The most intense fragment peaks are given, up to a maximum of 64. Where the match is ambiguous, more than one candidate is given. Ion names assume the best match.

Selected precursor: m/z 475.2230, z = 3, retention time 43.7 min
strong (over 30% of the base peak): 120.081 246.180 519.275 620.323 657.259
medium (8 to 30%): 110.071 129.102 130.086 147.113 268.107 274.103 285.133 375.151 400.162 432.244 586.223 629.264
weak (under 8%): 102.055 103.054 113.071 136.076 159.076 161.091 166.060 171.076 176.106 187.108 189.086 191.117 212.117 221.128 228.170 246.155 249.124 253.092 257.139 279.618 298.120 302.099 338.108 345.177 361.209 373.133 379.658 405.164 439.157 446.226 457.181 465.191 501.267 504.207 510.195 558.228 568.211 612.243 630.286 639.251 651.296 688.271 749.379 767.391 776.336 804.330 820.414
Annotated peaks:
147.113 y1
246.180 y2
361.209 y3
432.244 y4
519.275 y5
620.323 y6
767.391 y7
285.133 b2
400.162 b3
457.181 b4
586.223 b5
657.259 b6
804.330 b7
129.102 y1-H2O
130.086 y1-NH3
228.170 y2-H2O
501.267 y5-H2O
749.379 y7-H2O
820.414 y8-H2O
568.211 b5-H2O
639.251 b6-H2O
257.139 a2
558.228 a5
629.264 a6
776.336 a7
159.076 SA internal
161.091 TS-CO internal
171.076 TS-H2O internal
189.086 TS internal
221.128 FT-CO internal
249.124 FT internal
253.092 HD internal
274.103 SAD internal
302.099 DGE internal
373.133 DGEA internal
375.151 TSAD internal
439.157 HDGE internal
102.055 imm(E)
110.071 imm(H)
120.081 imm(F)
Plausible peptides:
1. FHDGEAFTSADVK	0.99
PTMs: none
Chemical formula: C63H90N16O22
Explained intensity: 87%
Cleavages seen: 11 of 12
Organism: Blautia producta
Measured neutral mass: 1422.647 Da

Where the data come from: The biological material was derived from Blautia producta ATCC 27340 = DSM 2950. Enzyme: trypsin. Fragmentation | HCD.